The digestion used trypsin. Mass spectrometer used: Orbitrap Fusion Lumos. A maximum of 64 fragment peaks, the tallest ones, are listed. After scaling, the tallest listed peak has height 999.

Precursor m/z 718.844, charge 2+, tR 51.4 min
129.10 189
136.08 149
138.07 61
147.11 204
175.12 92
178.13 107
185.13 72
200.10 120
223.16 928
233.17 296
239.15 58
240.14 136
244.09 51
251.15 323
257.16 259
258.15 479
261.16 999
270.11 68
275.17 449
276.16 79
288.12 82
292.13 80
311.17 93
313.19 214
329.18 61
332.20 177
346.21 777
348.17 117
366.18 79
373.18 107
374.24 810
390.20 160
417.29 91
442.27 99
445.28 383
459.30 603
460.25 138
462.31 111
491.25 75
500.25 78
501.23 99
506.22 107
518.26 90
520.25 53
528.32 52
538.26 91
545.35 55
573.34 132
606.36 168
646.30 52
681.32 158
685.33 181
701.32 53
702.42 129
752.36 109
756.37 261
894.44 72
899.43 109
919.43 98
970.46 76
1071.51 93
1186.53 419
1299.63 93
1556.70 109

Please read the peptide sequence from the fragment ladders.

The neutral mass is 1435.673 Da for the 2+ precursor at m/z 718.844.

y fragments, read from the C-terminus, starting with one water and one proton (19.018):
y1 147.11: +128.09 = K
y2 276.16: +129.05 = E
y3 390.20: +114.04 = N
y4 518.26: +128.06 = Q
y5 681.32: +163.06 = Y
y6 752.36: +71.04 = A
y7 899.43: +147.07 = F
y8 970.46: +71.03 = A
y9 1071.51: +101.05 = T
y10 1186.53: +115.02 = D
y11 1299.63: +113.10 = L/I
How far from the last y ion to MH+? 137.05 = H

b-ion series, N-terminus onward, starting at 1.007 (a proton):
b2 251.15: +250.14 = maybe H + L/I; order not shown
b3 366.18: +115.03 = D
b5 538.26: +172.08 = maybe A + T; order not shown
b6 685.33: +147.07 = F
b7 756.37: +71.04 = A
b8 919.43: +163.06 = Y

The peptide in the match is HIDTAFAYQNEK, at 1435.673 Da by calculation. The mass differences alone cannot distinguish L from I.

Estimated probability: 0.99
Annotation:
129.10: y1-H2O
136.08: imm Y
147.11: y1
223.16: a2
251.15: b2
258.15: y2-H2O
270.11: int(DTA-H2O)
276.16: y2
288.12: int(DTA)
348.17: b3-H2O
366.18: b3
373.18: y3-NH3
390.20: y3
500.25: y4-H2O
501.23: y4-NH3
518.26: y4
520.25: b5-H2O
538.26: b5
681.32: y5
685.33: b6
752.36: y6
756.37: b7
899.43: y7
919.43: b8
970.46: y8
1071.51: y9
1186.53: y10
1299.63: y11